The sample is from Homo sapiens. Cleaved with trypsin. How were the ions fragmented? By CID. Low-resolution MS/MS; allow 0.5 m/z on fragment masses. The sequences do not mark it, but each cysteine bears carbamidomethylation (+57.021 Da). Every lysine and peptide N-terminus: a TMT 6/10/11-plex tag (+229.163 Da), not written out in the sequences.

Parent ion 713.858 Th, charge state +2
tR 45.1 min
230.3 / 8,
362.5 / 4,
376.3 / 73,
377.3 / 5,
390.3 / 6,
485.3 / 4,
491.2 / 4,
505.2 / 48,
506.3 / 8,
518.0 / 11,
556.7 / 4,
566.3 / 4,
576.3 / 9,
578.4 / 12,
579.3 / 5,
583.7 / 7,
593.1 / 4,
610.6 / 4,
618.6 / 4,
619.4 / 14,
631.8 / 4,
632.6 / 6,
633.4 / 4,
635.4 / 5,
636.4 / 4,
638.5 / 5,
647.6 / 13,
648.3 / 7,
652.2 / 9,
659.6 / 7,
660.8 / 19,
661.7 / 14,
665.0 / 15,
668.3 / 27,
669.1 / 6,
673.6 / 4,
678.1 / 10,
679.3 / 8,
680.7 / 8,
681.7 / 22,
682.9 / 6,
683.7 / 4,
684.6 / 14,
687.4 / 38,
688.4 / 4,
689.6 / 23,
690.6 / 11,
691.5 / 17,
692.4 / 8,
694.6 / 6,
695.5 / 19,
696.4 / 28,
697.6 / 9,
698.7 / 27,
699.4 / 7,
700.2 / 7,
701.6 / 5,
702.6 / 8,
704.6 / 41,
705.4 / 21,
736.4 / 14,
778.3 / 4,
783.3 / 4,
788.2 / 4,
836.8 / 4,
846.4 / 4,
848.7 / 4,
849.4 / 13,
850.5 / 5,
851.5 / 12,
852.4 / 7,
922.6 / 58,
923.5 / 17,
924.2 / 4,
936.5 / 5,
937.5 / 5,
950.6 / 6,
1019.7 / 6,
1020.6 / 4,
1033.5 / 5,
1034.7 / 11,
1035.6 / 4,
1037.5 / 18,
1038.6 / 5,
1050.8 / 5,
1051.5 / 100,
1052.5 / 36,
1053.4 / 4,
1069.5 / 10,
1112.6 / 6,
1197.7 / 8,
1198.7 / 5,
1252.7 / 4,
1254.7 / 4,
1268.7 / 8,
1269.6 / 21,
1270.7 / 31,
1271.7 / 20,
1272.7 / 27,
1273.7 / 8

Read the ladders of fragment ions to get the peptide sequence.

The precursor has m/z 713.858 and charge 2+, which gives a neutral mass of 1425.701 Da.

y series from the C-terminal end, starting value H2O + H+ (19.018):
y1 376.3: +357.3 = K(+229.16)
y3 578.4: +202.1 = a gap (could be A + M, or D + S, or T + T, in either order)
y4 691.5: +113.1 = L/I
y5 851.5: +160.0 = C(+57.02)
y6 922.6: +71.1 = A
y7 1037.5: +114.9 = D
Intact peptide (MH+) less the final y ion: 389.2 = C(+57.02) with the terminal +229.16

In the b series, reading runs from the N-terminus and begins at a proton (1.007):
b1 390.3: +389.3 = C(+57.02) with the terminal +229.16
b2 505.2: +114.9 = D
b3 576.3: +71.1 = A
b4 736.4: +160.1 = C(+57.02)
b5 849.4: +113.0 = L/I
b6 936.5: +87.1 = S
b7 1051.5: +115.0 = D
End of the b ladder to MH+ - H2O: 357.2 = K(+229.16)

CDACLSDK, calculated mass 1425.700 Da, is the peptide that was matched. Note that the steps do not separate L from I.

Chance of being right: 99%
Interpreted peaks:
376.3: y1
578.4: y3
691.5: y4
851.5: y5
922.6: y6
1037.5: y7
390.3: b1
505.2: b2
576.3: b3
736.4: b4
849.4: b5
936.5: b6
1051.5: b7
1033.5: b7-18
704.6: prec-18^2
377.3: y1 iso1
506.3: b2 iso1
579.3: y3 iso1
692.4: y4 iso1
850.5: b5 iso1
852.4: y5 iso1
923.5: y6 iso1
1038.6: y7 iso1
1052.5: b7 iso1